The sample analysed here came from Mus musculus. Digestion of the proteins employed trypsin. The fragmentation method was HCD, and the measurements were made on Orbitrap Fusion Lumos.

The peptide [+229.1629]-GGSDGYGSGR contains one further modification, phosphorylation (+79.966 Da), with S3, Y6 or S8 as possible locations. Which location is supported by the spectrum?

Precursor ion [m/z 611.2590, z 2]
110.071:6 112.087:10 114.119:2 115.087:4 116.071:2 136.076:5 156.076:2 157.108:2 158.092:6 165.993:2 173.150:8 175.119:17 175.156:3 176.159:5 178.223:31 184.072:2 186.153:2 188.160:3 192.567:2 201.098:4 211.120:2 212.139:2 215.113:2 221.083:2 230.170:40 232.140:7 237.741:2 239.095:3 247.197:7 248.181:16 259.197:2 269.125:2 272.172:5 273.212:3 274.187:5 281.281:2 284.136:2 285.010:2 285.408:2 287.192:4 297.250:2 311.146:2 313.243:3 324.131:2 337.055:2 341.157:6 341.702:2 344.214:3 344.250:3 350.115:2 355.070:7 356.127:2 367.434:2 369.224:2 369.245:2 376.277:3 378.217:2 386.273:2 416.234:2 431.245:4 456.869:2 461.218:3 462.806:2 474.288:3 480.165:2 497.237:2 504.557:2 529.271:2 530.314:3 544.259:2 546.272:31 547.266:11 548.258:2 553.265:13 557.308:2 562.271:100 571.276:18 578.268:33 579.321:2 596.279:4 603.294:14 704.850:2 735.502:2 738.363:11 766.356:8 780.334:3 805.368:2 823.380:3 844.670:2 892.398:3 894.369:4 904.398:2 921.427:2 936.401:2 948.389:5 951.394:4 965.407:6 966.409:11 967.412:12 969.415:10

Compatible with b(6) at 766.356 and b(7) at 823.380: S8. Not compatible: Y6. For b(4) at 546.272, b(5) at 603.294 and b(6) at 766.356, S8 gives a match and placement on S3 gives none. Site: S8. Peptide: [+229.1629]-GGSDGYGS[+79.9663]GR.

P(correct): 99%
Peak annotations:
* 112.087 = imm R-NH3
* 136.076 = imm Y
* 157.108 = y(1)-H2O
* 158.092 = y(1)-NH3
* 175.119 = y(1)
* 215.113 = y(2)-NH3
* 230.170 = whole tag
* 232.140 = y(2)
* 259.197 = a(1)
* 287.192 = b(1)
* 344.214 = b(2)
* 431.245 = b(3)
* 546.272 = b(4)
* 562.271 = precursor-H3PO4++
* 578.268 = y(6)-H3PO4
* 603.294 = b(5)
* 738.363 = a(6)
* 766.356 = b(6)
* 780.334 = y(8)-H3PO4
* 805.368 = b(7)-H2O
* 823.380 = b(7)
* 892.398 = b(8)-H3PO4